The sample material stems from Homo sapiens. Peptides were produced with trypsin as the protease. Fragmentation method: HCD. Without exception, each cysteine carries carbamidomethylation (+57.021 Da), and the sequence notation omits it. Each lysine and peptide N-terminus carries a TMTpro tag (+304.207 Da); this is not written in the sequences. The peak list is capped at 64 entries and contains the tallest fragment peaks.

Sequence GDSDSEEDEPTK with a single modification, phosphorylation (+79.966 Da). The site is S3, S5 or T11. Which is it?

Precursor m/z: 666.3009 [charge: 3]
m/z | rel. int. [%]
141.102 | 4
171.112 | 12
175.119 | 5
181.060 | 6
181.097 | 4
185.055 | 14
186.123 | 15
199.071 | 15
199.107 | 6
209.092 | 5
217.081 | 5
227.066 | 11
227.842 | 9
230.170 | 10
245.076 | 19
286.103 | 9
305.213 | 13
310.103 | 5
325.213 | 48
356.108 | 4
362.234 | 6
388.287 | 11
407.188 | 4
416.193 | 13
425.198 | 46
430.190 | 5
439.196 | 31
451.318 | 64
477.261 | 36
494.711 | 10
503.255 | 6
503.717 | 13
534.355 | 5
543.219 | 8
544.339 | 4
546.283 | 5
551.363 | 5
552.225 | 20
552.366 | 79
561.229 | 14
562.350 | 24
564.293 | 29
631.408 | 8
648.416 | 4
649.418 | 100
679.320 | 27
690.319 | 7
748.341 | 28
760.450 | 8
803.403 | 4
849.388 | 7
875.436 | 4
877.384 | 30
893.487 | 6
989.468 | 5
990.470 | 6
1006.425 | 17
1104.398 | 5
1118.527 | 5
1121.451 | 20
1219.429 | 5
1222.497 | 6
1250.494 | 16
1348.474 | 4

b3 at 564.293 and b4 at 679.320 will fit S5 but will not fit S3. The site that agrees with y3 2+ at 325.213, y2 at 552.366 and y3 at 649.418 is S5 and not T11. It sits on S5: GDSDS(+79.97)EEDEPTK.

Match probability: 99%
Fragment ions:
171.112  int(PT-CO)
181.097  int(PT-H2O)
199.107  int(PT)
217.081  int(ED-CO)
227.066  int(ED-H2O)
245.076  int(ED)
305.213  tag ion
325.213  y3 2+
362.234  b1
451.318  y1
477.261  b2
503.255  y6-NH3 2+
534.355  y2-H2O
546.283  b3-H2O
552.366  y2
564.293  b3
631.408  y3-H2O
649.418  y3
679.320  b4
748.341  b5-H3PO4
760.450  y4-H2O
877.384  b6-H3PO4
893.487  y5
1006.425  b7-H3PO4
1104.398  b7
1121.451  b8-H3PO4
1219.429  b8
1250.494  b9-H3PO4
1348.474  b9